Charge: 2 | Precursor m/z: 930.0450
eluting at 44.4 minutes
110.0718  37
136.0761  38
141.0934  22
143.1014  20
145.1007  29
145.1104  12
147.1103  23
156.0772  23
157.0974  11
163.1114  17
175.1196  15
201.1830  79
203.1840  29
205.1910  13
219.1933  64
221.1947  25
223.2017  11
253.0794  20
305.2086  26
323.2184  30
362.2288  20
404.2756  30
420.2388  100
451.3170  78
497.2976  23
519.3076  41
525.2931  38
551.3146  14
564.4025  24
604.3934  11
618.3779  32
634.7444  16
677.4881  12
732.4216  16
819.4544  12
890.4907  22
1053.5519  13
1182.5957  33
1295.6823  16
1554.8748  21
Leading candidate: [+304.2054]-DVVNSAYEIIK[+304.2054] [99%]
Calculated monoisotopic mass: 1858.0661 Da
Intensity explained: 39%
Cleavages seen: 10 of 10
Neutral mass: 1858.075 Da
Explained peaks:
- 136.0761: imm. Y
- 420.2388: b1+
- 451.3170: y1+
- 519.3076: b2+
- 564.4025: y2+
- 618.3779: b3+
- 677.4881: y3+
- 732.4216: b4+
- 819.4544: b5+
- 890.4907: b6+
- 1053.5519: b7+
- 1182.5957: b8+
- 1295.6823: b9+

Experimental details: The biological source of the sample is Penaeus vannamei. Sample conditions: material: hepatopancreas; treatment: white spot syndrome virus infection; time: 12 h post infection. Proteins were cut into peptides with trypsin. Measured on Q Exactive HF.